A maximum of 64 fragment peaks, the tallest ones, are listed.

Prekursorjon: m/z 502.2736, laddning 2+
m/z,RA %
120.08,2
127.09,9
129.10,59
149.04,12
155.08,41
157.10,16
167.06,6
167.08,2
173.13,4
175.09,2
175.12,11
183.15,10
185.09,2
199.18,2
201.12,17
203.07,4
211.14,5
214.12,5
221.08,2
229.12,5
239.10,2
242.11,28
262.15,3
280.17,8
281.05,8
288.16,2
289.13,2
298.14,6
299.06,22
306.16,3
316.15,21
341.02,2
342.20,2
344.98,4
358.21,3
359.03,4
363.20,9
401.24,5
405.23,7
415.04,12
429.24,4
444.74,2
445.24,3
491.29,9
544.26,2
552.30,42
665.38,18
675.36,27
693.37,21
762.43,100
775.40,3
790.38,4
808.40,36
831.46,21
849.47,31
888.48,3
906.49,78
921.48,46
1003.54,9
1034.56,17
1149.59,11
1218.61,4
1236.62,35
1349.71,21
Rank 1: PGSPIFVMR (99%)
Molecular formula: C46H74N12O11S
Monoisotopic mass: 1002.5321 Da
Precursor error: +0.6 ppm
Explained intensity: 50%
From protein: Acetyl-CoA carboxylase 1 (ACACA, Q13085)
Organism: Homo sapiens
Observed mass: 1002.533 Da
Termini: one end was not made by the enzyme
Order not shown by the fragments: none
Matched peaks: immonium F (120.08), a2 (127.09), b2 (155.08), int(SP-CO) (157.10), int(SP-H2O) (167.08), y1 (175.12), int(PI-CO) (183.15), int(SP) (185.09), int(PI) (211.14), a3 (214.12), b3 (242.11), y2-NH3 (289.13), y2 (306.16), int(PIF) (358.21), y3 (405.23), y8-H2O++ (444.74), int(SPIF) (445.24), y4 (552.30), y5 (665.38), y6 (762.43), y7-H2O (831.46), y7 (849.47), y8-H2O (888.48), y8 (906.49), parent (1003.54)

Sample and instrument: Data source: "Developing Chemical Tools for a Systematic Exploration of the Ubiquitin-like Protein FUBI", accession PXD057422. The sample derives from Homo sapiens. Experimental condition: strain: HEK293T; material: cell lysate pulldown; extract: neutravidin affinity pulldown. Digestion: trypsin. The data come from Orbitrap Exploris 480. The software merged each recognised isotope cluster into one peak at charge 1.